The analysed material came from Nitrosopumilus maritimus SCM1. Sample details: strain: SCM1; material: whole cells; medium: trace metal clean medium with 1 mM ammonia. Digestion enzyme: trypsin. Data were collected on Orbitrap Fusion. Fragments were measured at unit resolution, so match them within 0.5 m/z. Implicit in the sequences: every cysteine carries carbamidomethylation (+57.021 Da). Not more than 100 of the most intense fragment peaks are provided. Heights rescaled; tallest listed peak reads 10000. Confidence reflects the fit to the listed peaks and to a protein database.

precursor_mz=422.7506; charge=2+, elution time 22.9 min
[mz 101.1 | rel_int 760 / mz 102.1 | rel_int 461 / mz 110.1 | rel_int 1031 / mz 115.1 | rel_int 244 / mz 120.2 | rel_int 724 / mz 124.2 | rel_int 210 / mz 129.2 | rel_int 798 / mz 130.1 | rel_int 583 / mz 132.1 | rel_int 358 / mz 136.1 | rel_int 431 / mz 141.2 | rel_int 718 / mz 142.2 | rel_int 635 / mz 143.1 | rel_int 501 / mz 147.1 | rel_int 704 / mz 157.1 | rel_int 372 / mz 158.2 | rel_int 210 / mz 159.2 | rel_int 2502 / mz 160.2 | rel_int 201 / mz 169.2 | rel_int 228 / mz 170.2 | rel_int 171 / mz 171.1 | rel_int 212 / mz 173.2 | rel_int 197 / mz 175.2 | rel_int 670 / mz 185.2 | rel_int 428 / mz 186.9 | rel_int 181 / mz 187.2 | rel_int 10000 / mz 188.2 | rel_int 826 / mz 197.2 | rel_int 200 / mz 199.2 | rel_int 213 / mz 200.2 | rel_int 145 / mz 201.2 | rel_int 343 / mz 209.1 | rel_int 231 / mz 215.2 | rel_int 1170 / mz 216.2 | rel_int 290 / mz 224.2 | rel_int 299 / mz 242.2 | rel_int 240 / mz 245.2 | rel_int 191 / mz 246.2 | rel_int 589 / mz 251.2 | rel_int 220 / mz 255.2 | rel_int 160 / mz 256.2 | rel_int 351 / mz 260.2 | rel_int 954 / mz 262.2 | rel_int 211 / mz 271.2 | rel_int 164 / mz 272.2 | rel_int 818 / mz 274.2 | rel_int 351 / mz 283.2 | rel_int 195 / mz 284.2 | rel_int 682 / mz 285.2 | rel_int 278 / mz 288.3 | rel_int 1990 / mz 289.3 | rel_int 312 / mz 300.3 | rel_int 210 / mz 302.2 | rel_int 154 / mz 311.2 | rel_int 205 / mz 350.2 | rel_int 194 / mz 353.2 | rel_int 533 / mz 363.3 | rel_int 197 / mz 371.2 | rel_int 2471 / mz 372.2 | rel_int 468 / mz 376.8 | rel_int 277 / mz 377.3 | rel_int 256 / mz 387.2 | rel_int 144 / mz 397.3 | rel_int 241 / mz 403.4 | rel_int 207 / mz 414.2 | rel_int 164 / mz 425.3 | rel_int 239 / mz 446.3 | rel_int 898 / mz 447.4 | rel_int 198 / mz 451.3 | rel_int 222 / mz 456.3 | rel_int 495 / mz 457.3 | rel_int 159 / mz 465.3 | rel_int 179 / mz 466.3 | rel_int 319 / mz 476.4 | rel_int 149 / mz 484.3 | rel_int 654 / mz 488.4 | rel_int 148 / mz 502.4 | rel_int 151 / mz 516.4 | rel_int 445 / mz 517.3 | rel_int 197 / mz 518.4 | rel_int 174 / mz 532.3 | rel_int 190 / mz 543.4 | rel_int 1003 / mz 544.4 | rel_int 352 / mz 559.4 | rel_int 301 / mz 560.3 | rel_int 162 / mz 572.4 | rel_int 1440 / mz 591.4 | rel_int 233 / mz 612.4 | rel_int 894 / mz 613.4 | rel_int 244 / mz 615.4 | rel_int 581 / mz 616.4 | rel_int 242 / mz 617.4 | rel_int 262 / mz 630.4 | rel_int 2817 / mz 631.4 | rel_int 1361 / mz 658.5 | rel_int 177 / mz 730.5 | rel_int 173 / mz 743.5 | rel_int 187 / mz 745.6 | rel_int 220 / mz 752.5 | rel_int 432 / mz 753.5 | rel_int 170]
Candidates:
1. TISPWIK (confidence 99%)
Modifications: none
Error: +1.4 ppm
Share of listed intensity explained: 50%
Bond coverage: 5 of 6
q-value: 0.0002
Protein match: Adenine deaminase (ade, A9A5Z6)
Taxon: Nitrosopumilus maritimus
Measured neutral mass: 843.487 Da
Marked peaks:
147.1 → y1
260.2 → y2
446.3 → y3
543.4 → y4
272.2 → y4++
630.4 → y5
215.2 → b2
129.2 → y1-H2O
242.2 → y2-H2O
612.4 → y5-H2O
197.2 → b2-H2O
284.2 → b3-H2O
187.2 → a2
274.2 → a3
371.2 → a4
159.2 → imm(W)
447.4 → y3 M+1
544.4 → y4 M+1
631.4 → y5 M+1